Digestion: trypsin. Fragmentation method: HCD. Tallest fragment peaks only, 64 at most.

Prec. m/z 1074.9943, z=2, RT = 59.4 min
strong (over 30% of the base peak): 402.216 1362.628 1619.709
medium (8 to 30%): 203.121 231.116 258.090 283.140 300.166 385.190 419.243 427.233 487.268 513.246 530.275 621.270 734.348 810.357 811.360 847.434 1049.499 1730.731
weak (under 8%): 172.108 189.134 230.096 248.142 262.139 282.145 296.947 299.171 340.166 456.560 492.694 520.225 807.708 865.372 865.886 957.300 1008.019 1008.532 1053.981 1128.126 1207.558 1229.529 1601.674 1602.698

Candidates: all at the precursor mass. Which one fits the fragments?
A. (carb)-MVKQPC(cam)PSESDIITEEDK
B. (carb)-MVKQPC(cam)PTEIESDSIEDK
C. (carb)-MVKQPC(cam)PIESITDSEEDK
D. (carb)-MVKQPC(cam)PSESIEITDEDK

Candidate A: (carb)-MVKQPC(cam)PSESDIITEEDK. Ion types: b and y; matched: 11 for A, 6 for B, 7 for C and 7 for D.

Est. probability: 98%
Annotation:
- 230.096: internal-PC(cam)-CO
- 258.090: internal-PC(cam)
- 262.139: y2
- 385.190: b3-NH3
- 402.216: b3
- 513.246: b4-NH3
- 520.225: y4
- 530.275: b4
- 621.270: y5
- 734.348: y6
- 810.357: y14++
- 847.434: y7
- 865.372: y15-H2O++
- 1049.499: y9
- 1362.628: y12
- 1602.698: y14-NH3
- 1619.709: y14
- 1730.731: y15-NH3